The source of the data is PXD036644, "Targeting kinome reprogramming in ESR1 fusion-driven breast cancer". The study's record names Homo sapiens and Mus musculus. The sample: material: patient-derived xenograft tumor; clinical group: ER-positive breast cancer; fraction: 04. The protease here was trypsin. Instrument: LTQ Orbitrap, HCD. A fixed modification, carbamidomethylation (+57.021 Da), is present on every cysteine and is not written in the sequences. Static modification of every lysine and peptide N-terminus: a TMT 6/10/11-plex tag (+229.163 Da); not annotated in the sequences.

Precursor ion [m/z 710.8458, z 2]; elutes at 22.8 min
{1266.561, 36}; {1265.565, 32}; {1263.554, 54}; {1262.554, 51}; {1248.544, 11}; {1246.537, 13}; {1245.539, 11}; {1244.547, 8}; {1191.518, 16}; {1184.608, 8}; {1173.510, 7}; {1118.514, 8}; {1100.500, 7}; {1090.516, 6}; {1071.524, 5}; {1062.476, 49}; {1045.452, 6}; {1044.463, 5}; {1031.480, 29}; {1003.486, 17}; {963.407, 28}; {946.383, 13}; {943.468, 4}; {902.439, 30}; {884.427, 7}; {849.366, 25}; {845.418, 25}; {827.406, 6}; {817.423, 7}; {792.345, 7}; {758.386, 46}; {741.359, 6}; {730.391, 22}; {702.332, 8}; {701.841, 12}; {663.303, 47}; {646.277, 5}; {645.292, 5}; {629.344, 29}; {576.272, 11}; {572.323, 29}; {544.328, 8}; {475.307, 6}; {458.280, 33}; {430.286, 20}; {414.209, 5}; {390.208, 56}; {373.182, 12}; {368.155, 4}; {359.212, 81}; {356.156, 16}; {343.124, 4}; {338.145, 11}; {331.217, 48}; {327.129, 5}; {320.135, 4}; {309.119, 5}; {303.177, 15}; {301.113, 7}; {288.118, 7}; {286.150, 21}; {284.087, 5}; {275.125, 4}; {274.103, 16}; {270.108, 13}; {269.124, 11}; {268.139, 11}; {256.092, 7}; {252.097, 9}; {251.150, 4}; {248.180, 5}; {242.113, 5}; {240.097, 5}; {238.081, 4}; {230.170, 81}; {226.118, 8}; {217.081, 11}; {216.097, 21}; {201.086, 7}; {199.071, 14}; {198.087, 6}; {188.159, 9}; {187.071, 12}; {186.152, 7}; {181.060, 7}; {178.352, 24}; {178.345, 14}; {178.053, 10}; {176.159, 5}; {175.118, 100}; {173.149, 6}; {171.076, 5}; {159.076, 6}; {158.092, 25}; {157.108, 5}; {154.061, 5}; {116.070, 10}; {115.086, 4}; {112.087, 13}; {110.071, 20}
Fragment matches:
- 175.12: y1
- 230.17: intact tag
- 359.21: b1
- 390.21: y3
- 1062.48: y10
- 331.22: a1
- 663.30: y6
- 758.39: b5
- 458.28: b2
- 902.44: b7
- 1031.48: b8
- 629.34: b4
- 572.32: b3
- 963.41: y9
- 849.37: y8
- 845.42: b6
- 158.09: y1-17
- 730.39: a5
- 216.10: internal SQ
- 286.15: y2-17
- 430.29: a2
- 1003.49: a8
- 274.10: internal GES
- 303.18: y2
- 199.07: internal ES-18
- 946.38: y9-17
- 112.09: imm R-17
- 373.18: y3-17
- 701.84: precursor-18^2+
- 187.07: internal GE
- 576.27: y5
- 217.08: internal ES
- 1118.51: b9
- 702.33: precursor-17^2+
- 544.33: a3
- 817.42: a6
- 884.43: b7-18
- 256.09: internal GES-18
- 792.35: y7
- 1100.50: b9-18
- 301.11: internal NGE
- 198.09: internal SQ-18
- 1090.52: a9
- 159.08: internal GE-28
- 741.36: b5-17
- 827.41: b6-18
- 1045.45: y10-17
- 1044.46: y10-18
- 646.28: y6-17
- 157.11: y1-18
- 645.29: y6-18
Proposed peptides:
* EVNGESGESQR: secure, 99%
Modifications: only the fixed ones | Molecular formula: C53[13C]4H94N17[15N]O24 | Theoretical neutral mass: 1419.6793 Da | Precursor error: -1.6 ppm | Share of listed intensity explained: 67% | Bond coverage: 10 of 10 | Protein's organism: Mus musculus | Order taken from the database: none